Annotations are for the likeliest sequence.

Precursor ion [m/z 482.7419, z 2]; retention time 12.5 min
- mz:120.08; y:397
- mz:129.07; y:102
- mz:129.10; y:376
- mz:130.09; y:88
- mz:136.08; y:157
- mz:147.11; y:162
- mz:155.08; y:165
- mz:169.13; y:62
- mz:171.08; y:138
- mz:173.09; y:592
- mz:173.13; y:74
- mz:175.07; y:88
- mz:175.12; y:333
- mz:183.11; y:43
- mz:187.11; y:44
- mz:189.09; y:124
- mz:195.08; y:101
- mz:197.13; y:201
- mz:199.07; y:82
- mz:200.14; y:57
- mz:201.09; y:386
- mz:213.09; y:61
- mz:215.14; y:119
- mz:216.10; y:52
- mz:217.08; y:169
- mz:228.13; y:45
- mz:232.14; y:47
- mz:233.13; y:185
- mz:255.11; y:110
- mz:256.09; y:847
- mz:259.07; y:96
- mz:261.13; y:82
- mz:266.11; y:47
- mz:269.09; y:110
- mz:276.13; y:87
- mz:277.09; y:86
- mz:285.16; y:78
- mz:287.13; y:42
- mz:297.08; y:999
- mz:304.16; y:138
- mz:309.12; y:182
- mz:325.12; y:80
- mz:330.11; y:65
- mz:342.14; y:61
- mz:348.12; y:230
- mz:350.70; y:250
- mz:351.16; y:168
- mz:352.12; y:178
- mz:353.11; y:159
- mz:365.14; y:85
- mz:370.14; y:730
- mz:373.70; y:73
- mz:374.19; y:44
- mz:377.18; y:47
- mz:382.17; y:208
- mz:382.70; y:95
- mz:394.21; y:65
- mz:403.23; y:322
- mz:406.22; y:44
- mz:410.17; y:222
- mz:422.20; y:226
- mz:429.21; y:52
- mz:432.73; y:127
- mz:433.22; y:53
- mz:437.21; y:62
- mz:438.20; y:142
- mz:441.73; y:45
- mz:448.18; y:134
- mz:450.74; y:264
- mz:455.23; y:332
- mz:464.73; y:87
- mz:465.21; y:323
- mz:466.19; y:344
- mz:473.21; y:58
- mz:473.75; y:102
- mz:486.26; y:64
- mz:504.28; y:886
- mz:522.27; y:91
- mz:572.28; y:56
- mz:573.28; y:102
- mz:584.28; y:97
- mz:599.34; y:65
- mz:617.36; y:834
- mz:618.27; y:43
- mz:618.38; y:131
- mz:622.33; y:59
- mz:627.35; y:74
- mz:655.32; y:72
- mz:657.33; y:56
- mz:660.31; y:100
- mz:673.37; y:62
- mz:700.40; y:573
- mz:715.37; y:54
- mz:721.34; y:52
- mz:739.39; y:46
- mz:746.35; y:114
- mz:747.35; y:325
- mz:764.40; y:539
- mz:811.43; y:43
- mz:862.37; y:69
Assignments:
175.12 y(1)+ +R
304.16 y(2)+ +E
403.23 y(3)+ +V
504.28 y(4)+ +T
617.36 y(5)+ +L
764.40 y(6)+ +M[+15.9949]
382.70 y(6)++
201.09 b(2)+ +AE
348.12 b(3)+ +M[+15.9949]
287.13 y(2)-NH3+
599.34 y(5)-H2O+
700.40 y(6)-CH4SO+
350.70 y(6)-CH4SO++
373.70 y(6)-H2O++
374.19 y(6)-NH3++
330.11 b(3)-H2O+
173.09 a(2)+
450.74 parent-CH4SO++
Peptide call: AEM[+15.9949]LTVER [0.99]
Molecular formula: C39H69N11O15S; Precursor mass error: -0.3 ppm; Share of listed intensity explained: 33%; Cleavages seen: 6 of 7; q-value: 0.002; From protein: 60S ribosomal protein L4-B (rpl4b, A0A2B4SSK7); Species: Stylophora pistillata

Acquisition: Protease used: trypsin. Acquired with HCD fragmentation.